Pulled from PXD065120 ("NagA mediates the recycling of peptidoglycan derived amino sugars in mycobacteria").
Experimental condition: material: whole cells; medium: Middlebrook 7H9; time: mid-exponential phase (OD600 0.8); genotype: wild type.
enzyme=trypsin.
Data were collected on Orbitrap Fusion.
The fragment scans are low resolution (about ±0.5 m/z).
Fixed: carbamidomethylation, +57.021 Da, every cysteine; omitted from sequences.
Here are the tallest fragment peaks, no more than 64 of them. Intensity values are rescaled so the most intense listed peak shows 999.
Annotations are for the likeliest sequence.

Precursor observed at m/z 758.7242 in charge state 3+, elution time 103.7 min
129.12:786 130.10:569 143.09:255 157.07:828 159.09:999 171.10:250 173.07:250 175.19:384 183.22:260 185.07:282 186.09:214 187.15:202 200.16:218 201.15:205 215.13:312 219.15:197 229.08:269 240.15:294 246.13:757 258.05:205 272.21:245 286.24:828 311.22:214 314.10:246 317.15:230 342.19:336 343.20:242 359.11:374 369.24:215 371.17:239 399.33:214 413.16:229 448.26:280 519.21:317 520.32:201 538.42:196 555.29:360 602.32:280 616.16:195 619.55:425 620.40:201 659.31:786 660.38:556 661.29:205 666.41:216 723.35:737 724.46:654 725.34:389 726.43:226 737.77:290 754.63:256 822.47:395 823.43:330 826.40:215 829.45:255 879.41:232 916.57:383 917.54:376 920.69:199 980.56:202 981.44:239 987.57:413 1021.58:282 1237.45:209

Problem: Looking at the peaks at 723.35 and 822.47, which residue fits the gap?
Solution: With a residue mass of 99.07, valine (V) matches the gap of 99.12.

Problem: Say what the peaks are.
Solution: {"175.19": "y1", "246.13": "y2", "317.15": "y3", "159.09": "y3(2+)", "448.26": "y4", "519.21": "y5", "666.41": "y6", "723.35": "y7", "822.47": "y8", "980.56": "y10", "157.07": "b2", "286.24": "b3", "399.33": "b4", "229.08": "y2-NH3", "602.32": "y13-H2O(2+)", "129.12": "a2", "258.05": "a3"}

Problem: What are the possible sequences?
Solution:
  GVEITTGPLGQGLASAVGM[+15.9949]AMAAR (98%)

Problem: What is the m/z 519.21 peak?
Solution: m/z 519.21 corresponds to y5, i.e. the last 5 residues (AMAAR), charge 1+.

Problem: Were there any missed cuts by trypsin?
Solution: None were missed.

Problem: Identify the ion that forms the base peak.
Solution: The signal at m/z 159.09 is annotated y3(2+): the last 3 residues (AAR), charge 2+.

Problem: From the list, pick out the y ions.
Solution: y1, y2, y3, y4, y5, y6, y7, y8 and y10.